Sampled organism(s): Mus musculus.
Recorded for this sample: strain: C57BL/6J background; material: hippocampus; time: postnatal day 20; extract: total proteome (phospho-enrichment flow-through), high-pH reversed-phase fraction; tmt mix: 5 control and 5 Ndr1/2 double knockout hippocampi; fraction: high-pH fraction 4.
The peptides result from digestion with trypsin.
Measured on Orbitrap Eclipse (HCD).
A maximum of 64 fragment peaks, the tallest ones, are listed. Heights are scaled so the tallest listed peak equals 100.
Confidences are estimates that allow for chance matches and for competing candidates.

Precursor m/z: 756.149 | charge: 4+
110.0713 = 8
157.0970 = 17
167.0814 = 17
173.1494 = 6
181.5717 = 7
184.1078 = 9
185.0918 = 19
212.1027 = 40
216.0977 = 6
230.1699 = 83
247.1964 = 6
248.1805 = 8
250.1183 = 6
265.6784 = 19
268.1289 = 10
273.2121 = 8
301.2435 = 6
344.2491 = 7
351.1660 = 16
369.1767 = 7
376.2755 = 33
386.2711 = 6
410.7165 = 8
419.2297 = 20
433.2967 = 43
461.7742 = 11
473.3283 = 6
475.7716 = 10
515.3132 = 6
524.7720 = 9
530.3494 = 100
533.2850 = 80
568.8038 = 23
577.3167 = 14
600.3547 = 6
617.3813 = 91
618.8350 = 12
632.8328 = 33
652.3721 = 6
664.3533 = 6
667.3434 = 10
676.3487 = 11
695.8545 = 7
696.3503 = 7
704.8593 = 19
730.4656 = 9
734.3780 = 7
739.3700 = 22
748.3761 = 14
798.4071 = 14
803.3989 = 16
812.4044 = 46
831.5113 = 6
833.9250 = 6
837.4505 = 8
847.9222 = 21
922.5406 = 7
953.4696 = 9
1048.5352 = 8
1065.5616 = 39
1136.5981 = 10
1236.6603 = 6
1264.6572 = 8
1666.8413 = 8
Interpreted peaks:
376.2755 → y1 +K(+229.16)
433.2967 → y2 +G
530.3494 → y3 +P
265.6784 → y3++
617.3813 → y4 +S
730.4656 → y5 +I
831.5113 → y6 +T
386.2711 → b1 +(+229.16)-R
515.3132 → b2 +E
652.3721 → b3 +H
837.4505 → b5 +AN
419.2297 → b5++
475.7716 → b6++ +I
1065.5616 → b7 +D
533.2850 → b7++
1136.5981 → b8 +A
568.8038 → b8++
1264.6572 → b9 +Q
632.8328 → b9++
676.3487 → b10++ +S
704.8593 → b11++ +G
748.3761 → b12++ +S
812.4044 → b13++ +Q
847.9222 → b14++ +A
953.4696 → b16++ +PN
600.3547 → y4-NH3
410.7165 → b5-NH3++
1048.5352 → b7-NH3
524.7720 → b7-NH3++
667.3434 → b10-H2O++
695.8545 → b11-H2O++
696.3503 → b11-NH3++
739.3700 → b12-H2O++
803.3989 → b13-H2O++
1236.6603 → a9
157.0970 → PS-CO internal
167.0814 → PS-H2O internal
184.1078 → PN-CO internal
185.0918 → PS internal
212.1027 → PN internal
216.0977 → QS internal
110.0713 → immonium H
230.1699 → intact tag
Best hit: (+229.16)-REHANIDAQSGSQAPNPSTTISPGK(+229.16)
Assignment confidence: very high, 99%
Mods: a TMT 6/10/11-plex tag on the N-terminus and a TMT 6/10/11-plex tag on K25; Theoretical neutral mass: 3020.5681 Da; Share of listed intensity explained: 84%; Cleavages seen: 20 of 24; Protein match: NAD-dependent protein deacetylase sirtuin-2 (Sirt2, Q8VDQ8); Taxon: Mus musculus; Precursor neutral mass: 3020.567 Da; Stretches of unproven order: A4-N5, P15-N16, P17-T19